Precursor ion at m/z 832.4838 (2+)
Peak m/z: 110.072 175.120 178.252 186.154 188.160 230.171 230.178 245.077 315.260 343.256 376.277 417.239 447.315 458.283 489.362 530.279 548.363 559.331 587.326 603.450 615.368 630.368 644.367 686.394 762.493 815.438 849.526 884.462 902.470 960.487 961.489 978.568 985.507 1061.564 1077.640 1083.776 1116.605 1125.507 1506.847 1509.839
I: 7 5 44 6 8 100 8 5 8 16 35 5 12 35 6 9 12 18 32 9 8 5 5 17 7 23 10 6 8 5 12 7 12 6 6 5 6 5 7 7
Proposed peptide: [TMT6plex]-IDEVESTLTAK[TMT6plex]
Estimated confidence: 99%
PTMs: a TMT 6/10/11-plex tag on the N-terminus and a TMT 6/10/11-plex tag on K11 | Chemical formula: C67[13C]8H128N14[15N]2O25 | Mass error: +5.1 ppm | Matched intensity: 69% | Cleavages seen: 9 of 10 | Protein's organism: Desulfitobacterium hafniense | Measured neutral mass: 1662.953 Da | Residues whose order the peaks leave open: T7-L8
Marked peaks:
- cleaved tag, 230.17
- internal DE, 245.08
- a1, 315.26
- b1, 343.26
- y1, 376.28
- y2, 447.32
- b2, 458.28
- y3, 548.36
- a3, 559.33
- b3, 587.33
- b4, 686.39
- y5, 762.49
- b5, 815.44
- y6, 849.53
- b6-H2O, 884.46
- b6, 902.47
- y7, 978.57
- b7-H2O, 985.51
- y8, 1077.64
- b8, 1116.61

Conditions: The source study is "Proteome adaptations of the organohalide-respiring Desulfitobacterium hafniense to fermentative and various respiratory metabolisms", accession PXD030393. Source organism: Desulfitobacterium hafniense DCB-2. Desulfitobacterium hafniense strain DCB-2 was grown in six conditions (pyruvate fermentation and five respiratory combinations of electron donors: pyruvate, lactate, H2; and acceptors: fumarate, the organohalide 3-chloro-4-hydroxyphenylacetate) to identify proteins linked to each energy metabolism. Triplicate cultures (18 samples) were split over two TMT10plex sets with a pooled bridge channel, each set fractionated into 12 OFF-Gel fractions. The sample: strain: DCB-2; material: cells; extract: OFF-Gel peptide fraction; fraction: 01. Peptides were produced with trypsin as the protease. Instrument used: Orbitrap Fusion Lumos. Fragmentation used: HCD.